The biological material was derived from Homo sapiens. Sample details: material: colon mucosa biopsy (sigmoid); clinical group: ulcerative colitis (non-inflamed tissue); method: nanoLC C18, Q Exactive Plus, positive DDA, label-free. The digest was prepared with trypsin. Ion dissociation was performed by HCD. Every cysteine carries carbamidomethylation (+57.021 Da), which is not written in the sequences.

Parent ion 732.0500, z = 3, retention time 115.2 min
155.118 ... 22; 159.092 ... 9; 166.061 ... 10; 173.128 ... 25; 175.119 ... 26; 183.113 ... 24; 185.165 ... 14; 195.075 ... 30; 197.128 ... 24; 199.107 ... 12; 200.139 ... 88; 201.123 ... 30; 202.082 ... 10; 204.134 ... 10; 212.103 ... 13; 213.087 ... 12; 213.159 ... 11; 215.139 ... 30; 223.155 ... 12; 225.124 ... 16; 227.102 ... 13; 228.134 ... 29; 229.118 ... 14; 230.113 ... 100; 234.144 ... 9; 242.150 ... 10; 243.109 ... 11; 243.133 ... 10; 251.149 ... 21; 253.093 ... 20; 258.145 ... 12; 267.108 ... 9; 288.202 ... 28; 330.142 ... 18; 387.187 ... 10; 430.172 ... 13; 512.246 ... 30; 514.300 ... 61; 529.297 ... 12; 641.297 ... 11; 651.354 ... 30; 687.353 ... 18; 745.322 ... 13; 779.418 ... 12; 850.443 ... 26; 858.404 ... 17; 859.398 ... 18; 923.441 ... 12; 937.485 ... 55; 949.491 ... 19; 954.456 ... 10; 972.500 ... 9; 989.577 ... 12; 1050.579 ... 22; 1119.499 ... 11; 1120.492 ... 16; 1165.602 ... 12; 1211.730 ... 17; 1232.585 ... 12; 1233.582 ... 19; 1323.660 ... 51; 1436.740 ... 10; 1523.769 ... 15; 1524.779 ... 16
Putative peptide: NISNQLSIGTDISAQHPELR selected as M+1
Reliability: 90%
Calculated mass: 2192.1186 Da | Backbone bonds with an ion: 13 of 19 | From protein: Secernin-2 (SCRN2, Q96FV2) | Position in protein: 190-209 | Organism: Homo sapiens | Observed mass: 2193.128 Da (M+1 peak) | Order not shown by the fragments: N1-I2, S3-L6, G9-T10, P17-E18
Ions assigned: 175.12 y1; 288.20 y2; 514.30 y4; 651.35 y5; 779.42 y6; 850.44 y7; 937.49 y8; 1050.58 y9; 1165.60 y10; 1323.66 y12; 1436.74 y13; 1523.77 y14; 228.13 b2; 1524.78 b15-H2O; 200.14 a2; 258.15 internal SIG; 330.14 internal SNQ; 387.19 internal IGTD